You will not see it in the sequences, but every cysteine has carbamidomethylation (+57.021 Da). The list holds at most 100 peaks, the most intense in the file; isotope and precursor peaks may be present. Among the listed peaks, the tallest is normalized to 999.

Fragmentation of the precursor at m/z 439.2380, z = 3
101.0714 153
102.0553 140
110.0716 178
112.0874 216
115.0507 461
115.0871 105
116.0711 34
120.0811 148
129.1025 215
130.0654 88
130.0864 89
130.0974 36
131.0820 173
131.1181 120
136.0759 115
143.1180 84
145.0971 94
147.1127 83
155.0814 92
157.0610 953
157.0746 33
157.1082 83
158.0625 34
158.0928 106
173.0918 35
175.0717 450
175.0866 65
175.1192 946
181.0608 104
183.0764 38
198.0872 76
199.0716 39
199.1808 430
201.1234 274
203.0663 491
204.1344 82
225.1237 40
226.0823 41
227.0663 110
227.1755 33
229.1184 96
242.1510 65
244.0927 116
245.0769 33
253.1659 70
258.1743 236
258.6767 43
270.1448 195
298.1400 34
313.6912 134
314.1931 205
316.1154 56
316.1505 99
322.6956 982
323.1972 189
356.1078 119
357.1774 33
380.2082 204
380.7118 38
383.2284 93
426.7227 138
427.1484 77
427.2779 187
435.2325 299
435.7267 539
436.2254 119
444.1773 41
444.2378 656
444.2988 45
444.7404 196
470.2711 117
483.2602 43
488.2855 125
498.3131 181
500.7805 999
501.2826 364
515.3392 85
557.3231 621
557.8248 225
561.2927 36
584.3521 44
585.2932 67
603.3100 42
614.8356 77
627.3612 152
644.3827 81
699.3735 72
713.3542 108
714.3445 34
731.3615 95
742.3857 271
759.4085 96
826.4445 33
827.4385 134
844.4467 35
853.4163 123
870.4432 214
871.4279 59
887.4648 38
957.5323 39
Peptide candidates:
#1 SDLIQDEALRR (secure, 99%)
Elemental formula: C54H94N18O20; Calculated mass: 1314.6892 Da; Precursor error: +2.3 ppm; Intensity explained: 68%; Bond coverage: 9 of 10; Source protein: E3 SUMO-protein ligase NSE2 (NSMCE2, Q96MF7); Position in protein: 223-233; Protein's organism: Homo sapiens; Measured neutral mass: 1314.692 Da; Residues the ladder does not order: L9-R10
What each peak is: 101.0714 imm(Q) | 102.0553 imm(E) | 112.0874 imm(R-NH3) | 157.1082 y1-H2O | 158.0928 y1-NH3 | 175.0717 a2 | 175.1192 y1 | 199.1808 internal LI-CO | 201.1234 internal DL-CO | 203.0663 b2 | 227.0663 internal DE-H2O | 227.1755 internal LI | 229.1184 internal DL | 242.1510 internal IQ | 244.0927 internal QD | 245.0769 internal DE | 258.1743 y4(2+) | 258.6767 y4(2+) M+1 | 298.1400 b3-H2O | 313.6912 y5-H2O(2+) | 314.1931 y2-NH3 | 316.1154 internal DEA | 316.1505 b3 | 322.6956 y5(2+) | 323.1972 y5(2+) M+1 | 357.1774 internal IQD | 380.2082 y6(2+) | 380.7118 y6(2+) M+1 | 427.2779 y3-NH3 | 435.2325 y7-H2O(2+) | 435.7267 y7-NH3(2+) | 436.2254 y7-NH3(2+) M+1 | 444.2378 y7(2+) | 444.2988 y3 | 444.7404 y7(2+) M+1 | 470.2711 internal EALR | 498.3131 y4-NH3 | 500.7805 y8(2+) | 501.2826 y8(2+) M+1 | 515.3392 y4 | 557.3231 y9(2+) | 557.8248 y9(2+) M+1 | 614.8356 y10(2+) | 627.3612 y5-NH3 | 644.3827 y5 | 742.3857 y6-NH3 | 759.4085 y6 | 870.4432 y7-NH3 | 887.4648 y7

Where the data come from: Organism(s): Homo sapiens. Conditions of this sample: strain: HUVEC (primary human umbilical vein endothelial cells); material: endothelial cells; treatment: interleukin 1-beta; extract: nuclear protein fraction; method: label-free DDA, Q Exactive. The digestion used trypsin. The experiment used HCD for fragmentation.